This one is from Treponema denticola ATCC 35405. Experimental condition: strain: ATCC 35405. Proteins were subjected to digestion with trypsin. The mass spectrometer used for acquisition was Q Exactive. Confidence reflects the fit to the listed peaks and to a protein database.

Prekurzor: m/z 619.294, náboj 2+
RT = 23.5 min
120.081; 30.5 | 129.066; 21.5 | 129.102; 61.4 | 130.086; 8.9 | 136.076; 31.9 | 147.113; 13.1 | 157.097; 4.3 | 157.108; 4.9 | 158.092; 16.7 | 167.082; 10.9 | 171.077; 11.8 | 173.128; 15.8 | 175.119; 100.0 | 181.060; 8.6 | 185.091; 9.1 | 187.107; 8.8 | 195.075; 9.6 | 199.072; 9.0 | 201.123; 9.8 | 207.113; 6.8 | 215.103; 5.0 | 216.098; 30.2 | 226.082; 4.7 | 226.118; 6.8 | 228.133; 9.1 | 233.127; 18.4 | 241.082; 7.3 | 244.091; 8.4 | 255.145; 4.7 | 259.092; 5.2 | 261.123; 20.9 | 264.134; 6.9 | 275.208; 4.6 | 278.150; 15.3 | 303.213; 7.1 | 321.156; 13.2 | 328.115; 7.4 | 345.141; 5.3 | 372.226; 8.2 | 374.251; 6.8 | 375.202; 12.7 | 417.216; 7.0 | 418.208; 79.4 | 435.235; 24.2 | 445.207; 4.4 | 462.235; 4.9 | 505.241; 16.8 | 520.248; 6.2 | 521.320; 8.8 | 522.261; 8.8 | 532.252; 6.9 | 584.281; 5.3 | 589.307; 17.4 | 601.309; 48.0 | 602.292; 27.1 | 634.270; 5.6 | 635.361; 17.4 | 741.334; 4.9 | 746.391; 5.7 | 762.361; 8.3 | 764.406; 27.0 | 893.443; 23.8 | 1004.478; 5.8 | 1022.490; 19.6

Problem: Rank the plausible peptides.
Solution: TNEEENFAKR (secure)

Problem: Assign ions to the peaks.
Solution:
175.119 → y1
303.213 → y2
374.251 → y3
521.320 → y4
635.361 → y5
764.406 → y6
893.443 → y7
1022.490 → y8
216.098 → b2
345.141 → b3
157.108 → y1-H2O
158.092 → y1-NH3
746.391 → y6-H2O
1004.478 → y8-H2O
199.072 → b2-NH3
328.115 → b3-NH3
120.081 → imm. F

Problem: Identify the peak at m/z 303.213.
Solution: The peak at m/z 303.213 belongs to y2, i.e. the last 2 residues (KR), charge 1+.

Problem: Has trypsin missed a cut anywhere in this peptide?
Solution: Missed cleavage count: 1; located after K9.